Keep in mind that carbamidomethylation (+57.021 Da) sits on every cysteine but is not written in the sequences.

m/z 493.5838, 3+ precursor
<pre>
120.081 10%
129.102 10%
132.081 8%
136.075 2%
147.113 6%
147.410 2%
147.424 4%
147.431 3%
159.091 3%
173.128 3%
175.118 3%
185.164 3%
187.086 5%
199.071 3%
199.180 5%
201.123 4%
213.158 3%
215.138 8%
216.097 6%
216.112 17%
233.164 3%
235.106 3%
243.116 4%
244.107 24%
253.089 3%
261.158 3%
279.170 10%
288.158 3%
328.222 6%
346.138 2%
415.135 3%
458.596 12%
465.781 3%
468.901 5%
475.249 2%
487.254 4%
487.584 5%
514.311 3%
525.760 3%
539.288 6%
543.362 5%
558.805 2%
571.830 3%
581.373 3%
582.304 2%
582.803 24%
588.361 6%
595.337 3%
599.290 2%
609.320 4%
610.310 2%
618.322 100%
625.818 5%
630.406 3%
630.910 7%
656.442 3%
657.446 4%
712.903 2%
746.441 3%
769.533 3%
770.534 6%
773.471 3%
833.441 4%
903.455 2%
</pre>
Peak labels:
mz,ion
147.113,y1 +K
833.441,y6
539.288,y8 2+ +ML
582.803,y9 2+ +S
618.322,y10 2+ +A
244.107,b2 +GW
129.102,y1-H2O
609.320,y10-H2O 2+
216.112,a2
487.584,p-H2O 3+
159.091,imm W
Top candidate: GWASMLACRLWK 90%
Mods: only the fixed ones; Chemical formula: C67H103N19O15S2; Explained intensity: 49%; Cleavages seen: 5 of 11; Observed mass: 1477.730 Da; Order not shown by the fragments: G1-W2, M5-L6, A7-W11

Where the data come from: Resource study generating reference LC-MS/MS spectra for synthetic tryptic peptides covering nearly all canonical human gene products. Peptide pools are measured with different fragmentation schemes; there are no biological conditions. How were the ions fragmented? By HCD. The peptides are synthetic standards.